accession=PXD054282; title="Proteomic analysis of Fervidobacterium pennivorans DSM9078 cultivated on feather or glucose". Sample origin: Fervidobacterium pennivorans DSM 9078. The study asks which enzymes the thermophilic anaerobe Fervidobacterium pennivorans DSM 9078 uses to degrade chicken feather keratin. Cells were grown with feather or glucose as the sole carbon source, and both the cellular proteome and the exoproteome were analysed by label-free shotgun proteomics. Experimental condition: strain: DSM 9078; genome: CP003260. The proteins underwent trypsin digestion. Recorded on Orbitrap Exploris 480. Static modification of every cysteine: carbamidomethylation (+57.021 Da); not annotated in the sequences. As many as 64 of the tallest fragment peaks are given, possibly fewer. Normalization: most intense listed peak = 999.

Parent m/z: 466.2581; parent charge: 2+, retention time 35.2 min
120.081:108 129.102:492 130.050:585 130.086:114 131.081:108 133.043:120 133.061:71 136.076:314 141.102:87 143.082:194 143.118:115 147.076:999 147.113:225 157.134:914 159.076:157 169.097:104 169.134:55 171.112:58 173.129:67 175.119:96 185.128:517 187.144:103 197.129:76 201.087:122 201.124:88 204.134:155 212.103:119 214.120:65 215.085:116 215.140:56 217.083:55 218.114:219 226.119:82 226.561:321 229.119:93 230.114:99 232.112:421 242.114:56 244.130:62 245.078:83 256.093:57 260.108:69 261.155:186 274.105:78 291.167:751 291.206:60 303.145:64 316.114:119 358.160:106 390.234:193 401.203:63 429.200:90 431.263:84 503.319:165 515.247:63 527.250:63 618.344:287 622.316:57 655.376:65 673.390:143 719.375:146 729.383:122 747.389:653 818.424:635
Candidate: LAEDLVSGK (confidence 50%); IAEDLVSGK (confidence 50%)
Leucine and isoleucine cannot be told apart here.
Observed mass: 930.502 Da
Peak assignments (top candidate):
129.102: y(1)-H2O
130.086: y(1)-NH3
147.113: y(1)
157.134: a(2)
185.128: b(2)
204.134: y(2)
226.119: internal VSG-H2O
244.130: internal VSG
291.167: y(3)
316.114: internal AED
358.160: internal EDL
390.234: y(4)
401.203: y(8)-NH3(2+)
429.200: b(4)
503.319: y(5)
618.344: y(6)
729.383: y(7)-H2O
747.389: y(7)
818.424: y(8)